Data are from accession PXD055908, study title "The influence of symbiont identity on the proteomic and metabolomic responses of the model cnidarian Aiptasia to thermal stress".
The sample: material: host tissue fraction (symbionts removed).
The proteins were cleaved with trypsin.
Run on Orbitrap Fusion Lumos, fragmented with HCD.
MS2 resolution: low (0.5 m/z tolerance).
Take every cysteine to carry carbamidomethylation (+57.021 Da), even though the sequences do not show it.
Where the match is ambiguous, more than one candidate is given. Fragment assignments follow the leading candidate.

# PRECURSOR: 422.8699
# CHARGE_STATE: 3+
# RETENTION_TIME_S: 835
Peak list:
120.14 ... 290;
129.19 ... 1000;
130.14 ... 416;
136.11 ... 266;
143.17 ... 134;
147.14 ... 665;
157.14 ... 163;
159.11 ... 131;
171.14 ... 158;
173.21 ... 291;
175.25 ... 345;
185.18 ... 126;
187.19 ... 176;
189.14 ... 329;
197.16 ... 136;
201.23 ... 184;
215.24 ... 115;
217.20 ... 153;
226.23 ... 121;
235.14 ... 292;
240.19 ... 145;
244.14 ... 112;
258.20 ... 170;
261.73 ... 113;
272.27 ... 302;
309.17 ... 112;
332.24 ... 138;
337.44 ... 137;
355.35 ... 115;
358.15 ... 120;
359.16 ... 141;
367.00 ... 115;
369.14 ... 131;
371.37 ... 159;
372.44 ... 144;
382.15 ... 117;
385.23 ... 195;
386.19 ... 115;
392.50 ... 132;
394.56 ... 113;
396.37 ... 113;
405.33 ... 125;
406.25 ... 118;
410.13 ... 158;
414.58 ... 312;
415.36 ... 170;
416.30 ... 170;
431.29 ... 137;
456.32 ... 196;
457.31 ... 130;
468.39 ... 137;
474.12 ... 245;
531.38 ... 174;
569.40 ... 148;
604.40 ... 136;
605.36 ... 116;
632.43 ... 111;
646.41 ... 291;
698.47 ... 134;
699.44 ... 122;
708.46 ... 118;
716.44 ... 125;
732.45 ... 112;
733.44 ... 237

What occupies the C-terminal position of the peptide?
Lysine, K.

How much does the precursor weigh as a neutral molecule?
1265.588 Da [(m/z − 1.00728) × 3].

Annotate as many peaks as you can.
147.14: y1
431.29: y4
337.44: y6++
217.20: b2
129.19: y1-H2O
189.14: a2
332.24: y3 or b3
468.39: b8++ or y8++
120.14: imm. F

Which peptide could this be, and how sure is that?
SEDFDNKVNAK
Certainty: 0.99
Could also be: nothing close